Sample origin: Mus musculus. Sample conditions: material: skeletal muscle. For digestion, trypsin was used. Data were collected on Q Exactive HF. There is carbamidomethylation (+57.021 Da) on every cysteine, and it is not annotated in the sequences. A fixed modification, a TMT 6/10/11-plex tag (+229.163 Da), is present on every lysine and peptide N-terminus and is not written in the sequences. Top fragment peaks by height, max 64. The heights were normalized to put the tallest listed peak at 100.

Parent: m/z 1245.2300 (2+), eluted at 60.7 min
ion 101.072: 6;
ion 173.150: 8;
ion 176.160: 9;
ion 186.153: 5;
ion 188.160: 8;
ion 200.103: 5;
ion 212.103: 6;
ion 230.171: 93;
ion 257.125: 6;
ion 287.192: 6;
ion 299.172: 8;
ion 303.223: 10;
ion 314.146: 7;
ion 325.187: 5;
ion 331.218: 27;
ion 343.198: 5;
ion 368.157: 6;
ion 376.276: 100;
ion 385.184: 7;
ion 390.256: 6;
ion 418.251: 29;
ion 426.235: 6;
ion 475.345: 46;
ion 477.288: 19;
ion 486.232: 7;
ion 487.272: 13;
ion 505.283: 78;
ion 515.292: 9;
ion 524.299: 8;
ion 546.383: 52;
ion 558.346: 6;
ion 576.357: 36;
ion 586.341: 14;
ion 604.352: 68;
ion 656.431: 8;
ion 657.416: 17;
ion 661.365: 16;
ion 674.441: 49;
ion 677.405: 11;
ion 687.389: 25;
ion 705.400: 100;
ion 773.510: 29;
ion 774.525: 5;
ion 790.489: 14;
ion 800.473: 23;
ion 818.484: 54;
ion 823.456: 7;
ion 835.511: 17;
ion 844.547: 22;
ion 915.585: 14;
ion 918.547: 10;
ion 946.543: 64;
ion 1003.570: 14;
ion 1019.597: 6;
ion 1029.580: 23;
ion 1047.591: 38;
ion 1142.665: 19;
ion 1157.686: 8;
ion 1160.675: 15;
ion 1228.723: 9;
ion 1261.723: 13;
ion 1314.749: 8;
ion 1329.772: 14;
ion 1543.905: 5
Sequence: TSSVTLQTITAQNAAVQAVK (confidence 0.99)
Modified residues: only the fixed ones; Calculated monoisotopic mass: 2488.4266 Da; Intensity explained: 90%; Backbone bonds with an ion: 18 of 19; Protein's organism: Mus musculus; Measured neutral mass: 2488.445 Da
Assignments:
ion 101.072: 6 "immonium Q";
ion 173.150: 8 "none";
ion 176.160: 9 "none";
ion 186.153: 5 "none";
ion 188.160: 8 "none";
ion 200.103: 5 "int AQ";
ion 212.103: 6 "none";
ion 230.171: 93 "tag ion";
ion 257.125: 6 "int NAA";
ion 287.192: 6 "none";
ion 299.172: 8 "int AVQ";
ion 303.223: 10 "a1";
ion 314.146: 7 "int AQN";
ion 325.187: 5 "int TLQ-18";
ion 331.218: 27 "b1";
ion 343.198: 5 "int TLQ";
ion 368.157: 6 "none";
ion 376.276: 100 "y1";
ion 385.184: 7 "int AQNA";
ion 390.256: 6 "a2";
ion 418.251: 29 "b2";
ion 426.235: 6 "none";
ion 475.345: 46 "y2";
ion 477.288: 19 "a3";
ion 486.232: 7 "none";
ion 487.272: 13 "b3-18";
ion 505.283: 78 "b3";
ion 515.292: 9 "none";
ion 524.299: 8 "none";
ion 546.383: 52 "y3";
ion 558.346: 6 "none";
ion 576.357: 36 "a4";
ion 586.341: 14 "b4-18";
ion 604.352: 68 "b4";
ion 656.431: 8 "y4-18";
ion 657.416: 17 "y4-17";
ion 661.365: 16 "none";
ion 674.441: 49 "y4";
ion 677.405: 11 "a5";
ion 687.389: 25 "b5-18";
ion 705.400: 100 "b5";
ion 773.510: 29 "y5";
ion 774.525: 5 "none";
ion 790.489: 14 "a6";
ion 800.473: 23 "b6-18";
ion 818.484: 54 "b6";
ion 823.456: 7 "none";
ion 835.511: 17 "none";
ion 844.547: 22 "y6";
ion 915.585: 14 "y7";
ion 918.547: 10 "a7";
ion 946.543: 64 "b7";
ion 1003.570: 14 "none";
ion 1019.597: 6 "a8";
ion 1029.580: 23 "b8-18";
ion 1047.591: 38 "b8";
ion 1142.665: 19 "b9-18";
ion 1157.686: 8 "y9";
ion 1160.675: 15 "b9";
ion 1228.723: 9 "y10";
ion 1261.723: 13 "b10";
ion 1314.749: 8 "b11-18";
ion 1329.772: 14 "y11";
ion 1543.905: 5 "y13"